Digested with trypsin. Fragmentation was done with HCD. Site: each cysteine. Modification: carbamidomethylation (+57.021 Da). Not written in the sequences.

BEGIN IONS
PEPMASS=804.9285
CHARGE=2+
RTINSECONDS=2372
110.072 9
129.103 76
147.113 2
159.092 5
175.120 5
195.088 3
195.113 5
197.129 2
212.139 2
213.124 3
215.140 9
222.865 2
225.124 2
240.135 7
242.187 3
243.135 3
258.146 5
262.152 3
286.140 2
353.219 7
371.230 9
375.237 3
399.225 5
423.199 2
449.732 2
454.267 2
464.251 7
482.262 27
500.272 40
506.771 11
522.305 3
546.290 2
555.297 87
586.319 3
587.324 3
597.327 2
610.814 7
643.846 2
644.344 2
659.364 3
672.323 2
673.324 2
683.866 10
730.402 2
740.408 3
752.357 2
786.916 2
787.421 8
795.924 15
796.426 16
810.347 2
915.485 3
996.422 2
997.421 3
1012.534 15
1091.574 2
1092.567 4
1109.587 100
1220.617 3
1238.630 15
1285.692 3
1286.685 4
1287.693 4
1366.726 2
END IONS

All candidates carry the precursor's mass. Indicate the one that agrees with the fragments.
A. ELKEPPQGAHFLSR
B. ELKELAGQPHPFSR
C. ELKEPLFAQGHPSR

Best fit: A
Match counts for b and y ions: 20 for A, 11 for B and 14 for C.

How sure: 99%
Ion assignments:
110.072	imm(H)
175.120	y(1)+
195.113	int. PP
215.140	a(2)+
225.124	b(2)-H2O+
240.135	int. KE-H2O
242.187	int. LK
243.135	b(2)+
258.146	int. KE
262.152	y(2)+
353.219	b(3)-H2O+
371.230	b(3)+
375.237	y(3)+
449.732	y(8)-NH3++
482.262	b(4)-H2O+
500.272	b(4)+
506.771	y(9)++
522.305	y(4)+
546.290	y(10)-H2O++
555.297	y(10)++
597.327	b(5)+
610.814	y(11)-H2O++
659.364	y(5)+
683.866	y(12)++
730.402	y(6)+
740.408	y(13)++
787.421	y(7)+
795.924	precursor-H2O++
796.426	precursor-H2O++ isotope
915.485	y(8)+
1012.534	y(9)+
1091.574	y(10)-H2O+
1092.567	y(10)-NH3+
1109.587	y(10)+
1220.617	y(11)-H2O+
1238.630	y(11)+
1366.726	y(12)+